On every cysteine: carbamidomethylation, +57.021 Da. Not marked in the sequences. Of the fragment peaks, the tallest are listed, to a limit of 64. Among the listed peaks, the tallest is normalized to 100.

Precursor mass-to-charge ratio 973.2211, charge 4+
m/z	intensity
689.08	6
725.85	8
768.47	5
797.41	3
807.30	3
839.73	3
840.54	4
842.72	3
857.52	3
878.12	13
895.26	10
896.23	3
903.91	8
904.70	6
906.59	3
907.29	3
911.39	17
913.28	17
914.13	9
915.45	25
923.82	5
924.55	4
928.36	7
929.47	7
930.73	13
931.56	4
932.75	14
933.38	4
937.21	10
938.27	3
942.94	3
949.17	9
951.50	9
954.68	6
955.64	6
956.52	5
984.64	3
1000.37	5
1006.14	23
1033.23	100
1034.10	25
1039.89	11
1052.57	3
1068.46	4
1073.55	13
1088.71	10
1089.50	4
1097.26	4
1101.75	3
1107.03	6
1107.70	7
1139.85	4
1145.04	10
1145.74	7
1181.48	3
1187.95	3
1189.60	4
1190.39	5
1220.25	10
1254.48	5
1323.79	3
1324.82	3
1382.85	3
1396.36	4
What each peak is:
y20^2+: 1033.23
y29^3+: 1006.14
b18^2+ or y17^2+: 913.28
y31^3+: 1073.55
y16^2+: 878.12
y30^3+: 1039.89
y33^3+: 1145.04
y35^3+: 1220.25
y18^2+: 949.17
y21^2+: 1097.26
y23^2+: 1189.60
y12: 1323.79
y12 isotope: 1324.82
y19^2+: 984.64
Best hit: GSSPQNTTTPKPSVEGQQPAAAAACEPVDHAQSESILK at M+1
P(correct): 85%
Mods: only the fixed ones | Chemical formula: C162H262N48O61S | Bond coverage: 12 of 37 | Protein match: Inverted formin-2 (INF2, Q27J81) | Measured neutral mass: 3888.855 Da (M+1 peak)

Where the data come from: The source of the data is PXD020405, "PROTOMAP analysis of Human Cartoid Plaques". Sample species: Homo sapiens. The peptides result from digestion with trypsin. For these spectra the fragmentation method was CID. Low-resolution MS/MS; allow 0.5 m/z on fragment masses.